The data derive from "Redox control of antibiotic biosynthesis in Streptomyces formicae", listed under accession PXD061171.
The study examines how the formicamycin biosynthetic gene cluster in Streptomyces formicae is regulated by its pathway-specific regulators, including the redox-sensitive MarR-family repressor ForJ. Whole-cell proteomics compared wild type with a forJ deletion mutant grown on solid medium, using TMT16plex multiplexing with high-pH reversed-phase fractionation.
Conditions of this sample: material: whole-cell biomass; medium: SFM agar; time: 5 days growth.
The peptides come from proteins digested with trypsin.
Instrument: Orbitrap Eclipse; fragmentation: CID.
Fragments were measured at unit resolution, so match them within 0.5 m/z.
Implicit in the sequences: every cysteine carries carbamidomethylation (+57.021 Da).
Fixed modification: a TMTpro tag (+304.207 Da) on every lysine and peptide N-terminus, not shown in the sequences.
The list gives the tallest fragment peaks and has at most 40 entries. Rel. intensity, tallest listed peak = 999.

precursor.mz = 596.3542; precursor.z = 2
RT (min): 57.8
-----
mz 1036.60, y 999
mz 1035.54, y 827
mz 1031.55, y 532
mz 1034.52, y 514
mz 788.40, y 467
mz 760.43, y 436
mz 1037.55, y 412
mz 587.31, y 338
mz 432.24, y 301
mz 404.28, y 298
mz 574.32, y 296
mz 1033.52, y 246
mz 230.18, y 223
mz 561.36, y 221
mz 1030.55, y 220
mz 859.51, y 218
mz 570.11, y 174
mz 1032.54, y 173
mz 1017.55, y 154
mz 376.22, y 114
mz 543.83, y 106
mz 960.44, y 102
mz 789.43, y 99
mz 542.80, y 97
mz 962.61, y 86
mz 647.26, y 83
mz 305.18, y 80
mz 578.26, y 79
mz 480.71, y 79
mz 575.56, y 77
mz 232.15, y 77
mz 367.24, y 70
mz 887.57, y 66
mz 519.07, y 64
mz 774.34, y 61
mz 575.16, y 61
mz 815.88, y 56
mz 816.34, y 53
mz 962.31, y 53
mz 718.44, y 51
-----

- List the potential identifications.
  VGLGEVTGR (firm)

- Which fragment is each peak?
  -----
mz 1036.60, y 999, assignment unknown
mz 1035.54, y 827, assignment unknown
mz 1031.55, y 532, assignment unknown
mz 1034.52, y 514, assignment unknown
mz 788.40, y 467, assignment y8
mz 760.43, y 436, assignment b5
mz 1037.55, y 412, assignment unknown
mz 587.31, y 338, assignment p-H2O 2+
mz 432.24, y 301, assignment y4
mz 404.28, y 298, assignment b1
mz 574.32, y 296, assignment b3
mz 1033.52, y 246, assignment unknown
mz 230.18, y 223, assignment unknown
mz 561.36, y 221, assignment y5
mz 1030.55, y 220, assignment unknown
mz 859.51, y 218, assignment b6
mz 570.11, y 174, assignment unknown
mz 1032.54, y 173, assignment unknown
mz 1017.55, y 154, assignment b8
mz 376.22, y 114, assignment a1
mz 543.83, y 106, assignment unknown
mz 960.44, y 102, assignment b7
mz 789.43, y 99, assignment y8 M+1
mz 542.80, y 97, assignment unknown
mz 962.61, y 86, assignment unknown
mz 647.26, y 83, assignment unknown
mz 305.18, y 80, assignment unknown
mz 578.26, y 79, assignment unknown
mz 480.71, y 79, assignment unknown
mz 575.56, y 77, assignment unknown
mz 232.15, y 77, assignment y2
mz 367.24, y 70, assignment unknown
mz 887.57, y 66, assignment unknown
mz 519.07, y 64, assignment unknown
mz 774.34, y 61, assignment unknown
mz 575.16, y 61, assignment b3 M+1
mz 815.88, y 56, assignment unknown
mz 816.34, y 53, assignment unknown
mz 962.31, y 53, assignment unknown
mz 718.44, y 51, assignment unknown
-----

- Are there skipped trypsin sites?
  No missed sites.

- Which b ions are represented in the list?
  b1, b3, b5, b6, b7 and b8.

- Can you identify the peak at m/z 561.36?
  m/z 561.36 is labelled y5, which refers to the last 5 residues (EVTGR), charge 1+.

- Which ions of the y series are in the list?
  y2, y4, y5 and y8.